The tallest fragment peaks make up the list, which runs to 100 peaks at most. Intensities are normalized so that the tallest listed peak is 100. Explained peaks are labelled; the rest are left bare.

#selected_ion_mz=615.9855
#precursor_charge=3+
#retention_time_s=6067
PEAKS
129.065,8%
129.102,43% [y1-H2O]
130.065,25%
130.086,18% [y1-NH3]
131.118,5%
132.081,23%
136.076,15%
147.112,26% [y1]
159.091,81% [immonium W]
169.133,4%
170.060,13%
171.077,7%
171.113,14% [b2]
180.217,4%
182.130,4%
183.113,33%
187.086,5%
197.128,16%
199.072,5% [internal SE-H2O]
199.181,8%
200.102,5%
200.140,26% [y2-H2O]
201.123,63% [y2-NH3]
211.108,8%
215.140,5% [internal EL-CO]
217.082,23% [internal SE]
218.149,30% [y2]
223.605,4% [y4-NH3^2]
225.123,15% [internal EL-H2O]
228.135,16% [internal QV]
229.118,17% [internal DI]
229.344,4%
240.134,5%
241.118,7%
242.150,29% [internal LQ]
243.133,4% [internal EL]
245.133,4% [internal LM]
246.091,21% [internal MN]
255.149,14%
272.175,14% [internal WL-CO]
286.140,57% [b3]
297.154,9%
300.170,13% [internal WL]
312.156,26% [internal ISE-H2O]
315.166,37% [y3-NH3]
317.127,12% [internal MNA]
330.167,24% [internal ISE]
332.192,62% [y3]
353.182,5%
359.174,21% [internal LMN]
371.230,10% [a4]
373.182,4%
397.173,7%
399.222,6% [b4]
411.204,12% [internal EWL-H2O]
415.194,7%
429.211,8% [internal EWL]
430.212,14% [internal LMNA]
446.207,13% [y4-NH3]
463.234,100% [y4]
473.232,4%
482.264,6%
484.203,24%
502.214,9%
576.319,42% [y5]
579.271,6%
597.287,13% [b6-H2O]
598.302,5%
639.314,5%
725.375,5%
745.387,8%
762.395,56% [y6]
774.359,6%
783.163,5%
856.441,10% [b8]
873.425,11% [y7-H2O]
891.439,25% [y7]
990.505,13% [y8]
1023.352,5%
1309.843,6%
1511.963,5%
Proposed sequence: IGDISELQVEWLMNAK (secure)
Modified residues: none; Elemental formula: C82H132N20O26S; Calculated monoisotopic mass: 1844.9342 Da; Mass error: +0.2 ppm; Intensity explained: 75%; Bond coverage: 11 of 15; Measured neutral mass: 1844.935 Da; Order not fixed by the main ion series: I1-G2, S5-Q8

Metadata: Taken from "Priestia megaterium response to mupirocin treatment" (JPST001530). Species of origin: Priestia megaterium NBRC 15308 = ATCC 14581. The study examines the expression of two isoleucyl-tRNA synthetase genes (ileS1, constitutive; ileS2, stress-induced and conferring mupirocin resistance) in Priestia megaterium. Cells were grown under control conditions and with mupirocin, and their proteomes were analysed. Conditions of this sample: strain: NBRC 15308 (ATCC 14581). The protein sample was treated with trypsin for digestion. Instrument used: Q Exactive.